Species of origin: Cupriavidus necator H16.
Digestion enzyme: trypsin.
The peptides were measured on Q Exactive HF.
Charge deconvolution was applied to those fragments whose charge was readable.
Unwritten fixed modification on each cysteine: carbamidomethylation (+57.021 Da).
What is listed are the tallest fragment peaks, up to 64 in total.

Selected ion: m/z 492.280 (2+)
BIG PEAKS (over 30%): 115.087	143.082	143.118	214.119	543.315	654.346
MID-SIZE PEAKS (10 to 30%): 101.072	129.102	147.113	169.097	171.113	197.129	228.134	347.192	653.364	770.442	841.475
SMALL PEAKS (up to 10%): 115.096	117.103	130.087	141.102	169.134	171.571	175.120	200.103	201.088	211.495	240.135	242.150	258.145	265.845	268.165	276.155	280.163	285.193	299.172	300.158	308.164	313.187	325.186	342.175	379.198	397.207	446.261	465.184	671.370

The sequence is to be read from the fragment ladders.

With a charge of 2+, the precursor at m/z 492.280 amounts to 982.545 Da as a neutral molecule.

y series, read from the C-terminus, starting from water plus a proton (19.018):
y1 147.113: +128.095 = K
y2 276.155: +129.042 = E
y3 347.192: +71.037 = A
y4 446.261: +99.069 = V
y5 543.315: +97.054 = P
y6 671.370: +128.055 = Q
y7 770.442: +99.072 = V
y8 841.475: +71.033 = A
From the last y ion up to MH+: 142.08 = maybe A + A

Stepping through the b ions from the N-terminus, beginning from a proton (1.007):
b2 143.082: +142.075 = maybe A + A
b3 214.119: +71.037 = A
b4 313.187: +99.068 = V

Partial sequence: <gap 142.075>AVQPVAEK.

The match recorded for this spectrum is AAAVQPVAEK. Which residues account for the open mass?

AA accounts for the 142.075 gap (calc. 142.074).
The peptide's calculated mass is 982.545 Da.

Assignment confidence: 99%
Interpreted peaks:
101.072,Q immonium
115.087,a2
129.102,y1-H2O
130.087,y1-NH3
143.082,b2
143.118,internal AV-CO
147.113,y1
169.134,internal PV-CO
171.113,internal AV
197.129,internal PV
201.088,internal AE
214.119,b3
228.134,internal VQ
242.150,internal AAV
258.145,y2-H2O
268.165,internal PVA
276.155,y2
285.193,a4
299.172,internal AVQ
300.158,internal VAE
313.187,b4
325.186,internal VQP
347.192,y3
397.207,internal PVAE
446.261,y4
543.315,y5
653.364,y6-H2O
654.346,y6-NH3
671.370,y6
770.442,y7
841.475,y8